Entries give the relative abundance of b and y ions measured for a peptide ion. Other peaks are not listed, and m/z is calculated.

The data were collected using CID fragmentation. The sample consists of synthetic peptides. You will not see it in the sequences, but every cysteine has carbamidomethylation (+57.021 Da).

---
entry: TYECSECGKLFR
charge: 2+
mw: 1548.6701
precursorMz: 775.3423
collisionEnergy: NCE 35
x: [265.118, 322.187, 394.161, 435.271, 455.234, 498.750, 554.192, 563.366, 578.766, 620.388, 643.287, 688.286, 724.818, 780.419, 909.461, 930.297, 987.318, 996.493, 1115.413, 1156.524, 1228.497, 1285.566, 1375.566]
rel_int: [9, 16, 11, 52, 1, 9, 5, 100, 50, 29, 96, 3, 40, 15, 24, 5, 31, 44, 7, 53, 30, 43, 77]
ann: ["b2", "y2", "b3", "y3", "y7++", "y8++", "b4", "y4", "y9++", "y5", "y10++", "b11++", "y11++", "y6", "y7", "b7", "b8", "y8", "b9", "y9", "b10", "y10", "b11"]

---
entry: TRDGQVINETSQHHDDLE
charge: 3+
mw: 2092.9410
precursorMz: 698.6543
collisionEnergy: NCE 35
x: [258.156, 261.145, 279.635, 329.169, 373.183, 376.171, 383.162, 385.711, 430.204, 442.733, 447.191, 490.707, 491.198, 507.254, 541.231, 558.263, 601.294, 605.752, 628.257, 657.331, 662.774, 665.323, 719.316, 733.853, 765.316, 768.850, 770.416, 802.382, 859.896, 861.390, 884.458, 893.375, 917.409, 918.903, 973.951, 980.407, 1013.501, 1081.454, 1114.549, 1201.581, 1210.497, 1324.540, 1329.639, 1437.624, 1466.698, 1536.693]
rel_int: [6, 7, 1, 4, 30, 2, 1, 4, 3, 4, 2, 4, 3, 12, 21, 23, 12, 14, 16, 61, 17, 8, 10, 7, 17, 5, 36, 21, 16, 65, 12, 4, 100, 36, 56, 25, 15, 20, 4, 1, 7, 14, 2, 2, 1, 1]
ann: ["b2", "y2", "b5++", "b6++", "b3", "y3", "y6++", "b7++", "b4", "b8++", "y7++", "y8++", "y4", "b9++", "y9++", "b5", "b11++", "y10++", "y5", "b6", "y11++", "b12++", "y12++", "b13++", "y6", "y13++", "b7", "b14++", "b15++", "y15++", "b8", "y7", "b16++", "y16++", "b17++", "y8", "b9", "y9", "b10", "b11", "y10", "y11", "b12", "y12", "b13", "y13"]

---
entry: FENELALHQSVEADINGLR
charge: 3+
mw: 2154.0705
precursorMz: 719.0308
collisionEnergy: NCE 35
x: [230.137, 277.118, 288.203, 344.193, 345.224, 379.711, 391.161, 444.233, 459.267, 493.767, 520.204, 537.283, 541.767, 572.352, 585.283, 601.312, 633.288, 634.817, 669.842, 687.378, 699.338, 704.325, 726.384, 734.857, 758.416, 761.902, 792.370, 817.409, 818.444, 848.912, 882.966, 887.458, 905.934, 934.445, 939.987, 954.468, 986.527, 990.987, 1004.508, 1073.559, 1082.526, 1169.559, 1201.617, 1268.627, 1338.676, 1397.670, 1583.734, 1696.818]
rel_int: [1, 13, 3, 2, 11, 3, 4, 5, 38, 7, 9, 4, 4, 32, 20, 7, 14, 21, 45, 58, 55, 11, 8, 21, 65, 52, 45, 7, 46, 21, 17, 100, 12, 5, 81, 6, 16, 2, 6, 7, 3, 6, 1, 8, 1, 2, 1, 1]
ann: ["y4++", "b2", "y2", "y6++", "y3", "y7++", "b3", "y8++", "y4", "y9++", "b4", "y10++", "b9++", "y5", "b10++", "y11++", "b5", "b11++", "y12++", "y6", "b12++", "b6", "y13++", "b13++", "y7", "y14++", "b14++", "b7", "y15++", "b15++", "y16++", "y8", "b16++", "b17++", "y17++", "b8", "y9", "b18++", "y18++", "y10", "b9", "b10", "y11", "b11", "y12", "b12", "b14", "b15"]

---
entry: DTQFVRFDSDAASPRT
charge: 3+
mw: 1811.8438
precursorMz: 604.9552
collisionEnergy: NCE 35
x: [187.113, 217.082, 230.629, 266.148, 276.167, 301.666, 345.140, 359.180, 373.219, 374.193, 402.696, 460.209, 460.251, 492.209, 505.241, 531.289, 548.757, 591.277, 602.326, 606.270, 611.794, 641.789, 661.328, 677.307, 717.353, 720.823, 734.863, 747.378, 769.350, 798.892, 804.385, 847.400, 849.416, 894.447, 919.412, 1009.474, 1066.480, 1096.506, 1211.533, 1282.570, 1353.607, 1440.639]
rel_int: [1, 5, 1, 1, 1, 1, 7, 2, 42, 11, 6, 100, 100, 15, 15, 97, 20, 11, 1, 1, 28, 70, 35, 57, 15, 58, 75, 10, 1, 44, 11, 9, 1, 3, 2, 7, 2, 3, 3, 1, 1, 1]
ann: ["y3++", "b2", "y4++", "y5++", "y2", "y6++", "b3", "y7++", "y3", "b6++", "y8++", "y9++", "y4", "b4", "b8++", "y5", "b9++", "b5", "y6", "b10++", "y11++", "b11++", "y12++", "b12++", "y7", "b13++", "y13++", "b6", "b14++", "y14++", "y8", "b15++", "y15++", "b7", "y9", "b8", "y10", "b9", "b10", "b11", "b12", "b13"]

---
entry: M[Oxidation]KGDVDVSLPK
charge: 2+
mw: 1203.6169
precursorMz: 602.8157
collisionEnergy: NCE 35
x: [244.166, 272.179, 274.131, 276.138, 333.159, 357.250, 379.226, 381.179, 424.695, 436.740, 444.282, 448.186, 465.251, 481.237, 529.298, 529.763, 543.350, 547.254, 658.377, 662.281, 757.445, 761.350, 848.382, 872.472, 929.494, 961.466, 1057.589, 1058.519]
rel_int: [43, 1, 2, 17, 5, 12, 1, 2, 1, 2, 13, 10, 1, 6, 12, 12, 44, 13, 22, 32, 21, 9, 6, 17, 100, 68, 6, 8]
ann: ["y2", "y5++", "b5++", "b2", "b3", "y3", "y7++", "b7++", "b8++", "y8++", "y4", "b4", "y9++", "b9++", "y10++", "b10++", "y5", "b5", "y6", "b6", "y7", "b7", "b8", "y8", "y9", "b9", "y10", "b10"]

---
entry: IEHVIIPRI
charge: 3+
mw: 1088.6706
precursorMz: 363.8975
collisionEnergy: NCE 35
x: [132.102, 190.600, 193.132, 240.134, 243.134, 249.674, 288.203, 296.676, 306.216, 353.218, 380.193, 385.256, 424.279, 479.261, 479.795, 488.801, 498.340, 592.345, 611.424, 705.429, 710.492, 802.482]
rel_int: [2, 1, 8, 2, 11, 4, 1, 18, 2, 23, 5, 100, 61, 20, 20, 58, 27, 39, 4, 4, 1, 1]
ann: ["y1", "b3++", "y3++", "b4++", "b2", "y4++", "y2", "b5++", "y5++", "b6++", "b3", "y3", "y7++", "b4", "b8++", "y8++", "y4", "b5", "y5", "b6", "y6", "b7"]

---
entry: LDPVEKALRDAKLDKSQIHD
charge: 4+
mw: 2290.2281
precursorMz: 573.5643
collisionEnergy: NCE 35
x: [192.598, 229.118, 243.129, 256.627, 271.104, 281.472, 300.143, 319.166, 326.171, 364.190, 377.211, 384.188, 385.544, 421.704, 425.239, 446.258, 478.246, 512.246, 513.614, 537.293, 542.293, 554.282, 564.993, 577.812, 579.992, 599.278, 635.325, 636.690, 656.029, 668.883, 674.385, 682.377, 688.380, 713.376, 720.071, 727.373, 753.414, 769.918, 782.938, 805.436, 842.400, 846.986, 866.498, 869.484, 890.502, 934.005, 954.531, 955.484, 983.539, 1011.073, 1022.599, 1079.603, 1083.579, 1137.626, 1154.616, 1269.643, 1336.758]
rel_int: [1, 31, 2, 1, 8, 1, 1, 1, 4, 11, 1, 4, 2, 2, 2, 16, 12, 81, 5, 12, 6, 47, 35, 9, 13, 22, 7, 4, 39, 29, 12, 61, 5, 4, 20, 100, 11, 3, 15, 3, 4, 1, 1, 2, 1, 7, 1, 4, 1, 1, 1, 1, 1, 1, 1, 1, 1]
ann: ["y3++", "b2", "y6+++", "y4++", "y2", "y7+++", "y5++", "y8+++", "b3", "y6++", "b7++", "y3", "y10+++", "y7++", "b4", "b12+++", "y8++", "y4", "y13+++", "y14+++", "y9++", "b5", "b15+++", "y10++", "y15+++", "y5", "y11++", "b17+++", "y17+++", "b12++", "b18+++", "b6", "y18+++", "y12++", "b19+++", "y6", "b7", "y13++", "b14++", "y14++", "y7", "b15++", "b8", "y15++", "b16++", "y16++", "b17++", "y8", "y17++", "b18++", "b9", "b19++", "y9", "b10", "y10", "y11", "b12"]

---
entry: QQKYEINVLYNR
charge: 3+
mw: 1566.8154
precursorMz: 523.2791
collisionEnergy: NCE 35
x: [175.119, 226.616, 257.124, 274.645, 283.158, 289.162, 332.692, 339.166, 385.219, 389.714, 395.708, 446.256, 452.225, 502.264, 510.777, 548.283, 558.806, 565.309, 640.338, 656.356, 664.378, 677.325, 697.359, 720.386, 778.421, 790.409, 891.505, 904.452, 1003.521, 1183.611]
rel_int: [1, 1, 1, 1, 9, 7, 5, 1, 1, 10, 5, 5, 100, 39, 1, 1, 16, 98, 2, 10, 21, 3, 1, 1, 13, 5, 1, 1, 2, 1]
ann: ["y1", "y3++", "b2", "b4++", "y4++", "y2", "y5++", "b5++", "b3", "y6++", "b6++", "y7++", "y3", "b8++", "y8++", "b4", "b9++", "y4", "b10++", "y10++", "y5", "b5", "b11++", "y11++", "y6", "b6", "y7", "b7", "b8", "y9"]

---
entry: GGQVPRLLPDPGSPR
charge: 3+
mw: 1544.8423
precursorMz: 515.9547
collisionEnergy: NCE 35
x: [175.119, 180.106, 208.616, 243.109, 257.143, 272.172, 298.169, 342.177, 354.711, 359.204, 363.182, 411.253, 416.225, 419.725, 439.230, 459.780, 476.267, 513.278, 517.293, 554.317, 565.819, 594.330, 595.331, 602.844, 628.305, 637.846, 652.378, 686.373, 708.415, 716.407, 725.358, 744.918, 821.499, 838.442, 918.552, 951.526, 1033.579]
rel_int: [3, 1, 1, 13, 17, 3, 1, 15, 4, 2, 71, 72, 6, 3, 5, 8, 4, 2, 1, 1, 5, 20, 6, 100, 6, 2, 43, 3, 7, 12, 58, 1, 43, 1, 1, 1, 6]
ann: ["y1", "y3++", "y4++", "b3", "y5++", "y2", "b6++", "b4", "b7++", "y3", "y7++", "b8++", "y4", "y8++", "b5", "b9++", "y9++", "y5", "b10++", "y10++", "b11++", "b12++", "b6", "y11++", "y6", "b13++", "y12++", "b14++", "b7", "y13++", "y7", "y14++", "b8", "y8", "b9", "y9", "b10"]

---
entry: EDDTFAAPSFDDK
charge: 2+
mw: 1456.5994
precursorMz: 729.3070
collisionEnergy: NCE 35
x: [245.077, 262.140, 360.104, 377.167, 461.151, 499.235, 524.235, 607.272, 608.220, 611.267, 664.786, 679.257, 708.320, 750.294, 779.357, 847.347, 850.394, 934.379, 997.463, 1081.447, 1098.510, 1196.474, 1213.537, 1311.501, 1328.564]
rel_int: [1, 1, 1, 2, 5, 1, 2, 1, 13, 2, 1, 18, 100, 27, 48, 1, 45, 1, 15, 2, 3, 2, 3, 1, 1]
ann: ["b2", "y2", "b3", "y3", "b4", "y9++", "y4", "y11++", "b5", "y5", "y12++", "b6", "y6", "b7", "y7", "b8", "y8", "b9", "y9", "b10", "y10", "b11", "y11", "b12", "y12"]

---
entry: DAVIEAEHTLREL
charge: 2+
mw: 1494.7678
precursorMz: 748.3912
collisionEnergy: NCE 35
x: [261.145, 286.140, 384.722, 399.224, 417.246, 433.206, 449.243, 483.730, 484.762, 528.266, 530.330, 549.283, 599.304, 605.825, 618.323, 631.377, 655.359, 682.844, 690.878, 728.346, 768.436, 865.405, 897.479, 966.453, 968.516, 1079.537, 1097.559, 1210.643, 1235.638, 1309.711, 1364.680, 1380.748]
rel_int: [1, 33, 4, 13, 33, 1, 2, 5, 8, 12, 35, 23, 16, 55, 77, 69, 28, 100, 63, 12, 96, 31, 66, 28, 99, 40, 98, 47, 4, 2, 1, 1]
ann: ["y2", "b3", "y6++", "b4", "y3", "b8++", "y7++", "b9++", "y8++", "b5", "y4", "y9++", "b6", "y10++", "b11++", "y5", "y11++", "b12++", "y12++", "b7", "y6", "b8", "y7", "b9", "y8", "b10", "y9", "y10", "b11", "y11", "b12", "y12"]

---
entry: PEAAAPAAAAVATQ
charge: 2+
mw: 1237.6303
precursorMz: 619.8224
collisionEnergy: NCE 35
x: [227.103, 248.124, 298.140, 319.161, 369.177, 418.230, 440.214, 489.267, 537.267, 560.304, 608.304, 631.341, 679.341, 702.378, 750.378, 799.431, 821.415, 870.468, 920.484, 941.505, 991.521, 1012.542, 1092.568]
rel_int: [2, 15, 8, 22, 7, 21, 47, 61, 5, 86, 3, 4, 100, 1, 76, 70, 35, 10, 52, 2, 26, 1, 18]
ann: ["b2", "y2", "b3", "y3", "b4", "y4", "b5", "y5", "b6", "y6", "b7", "y7", "b8", "y8", "b9", "y9", "b10", "y10", "b11", "y11", "b12", "y12", "b13"]

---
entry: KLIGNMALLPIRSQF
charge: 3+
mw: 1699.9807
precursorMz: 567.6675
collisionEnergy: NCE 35
x: [166.086, 206.650, 242.186, 269.143, 294.145, 325.685, 329.191, 355.270, 364.710, 374.211, 381.177, 421.252, 430.753, 477.794, 487.295, 526.320, 526.335, 537.278, 588.334, 645.355, 650.362, 657.375, 660.913, 673.866, 704.429, 728.412, 730.408, 747.415, 768.458, 786.950, 841.496, 860.499, 954.581, 973.583, 1044.620, 1051.633, 1164.717, 1407.850]
rel_int: [1, 1, 1, 1, 1, 1, 1, 2, 2, 75, 1, 11, 9, 52, 1, 3, 3, 3, 1, 1, 3, 1, 2, 1, 1, 5, 3, 100, 28, 1, 29, 4, 25, 1, 1, 1, 1, 1]
ann: ["y1", "b4++", "b2", "y4++", "y2", "y5++", "b6++", "b3", "b7++", "y6++", "y3", "b8++", "y7++", "b9++", "y8++", "b10++", "b5", "y4", "y10++", "y11++", "y5", "b6", "b12++", "y12++", "b13++", "b7", "y13++", "y6", "b14++", "y14++", "b8", "y7", "b9", "y8", "y9", "b10", "b11", "b13"]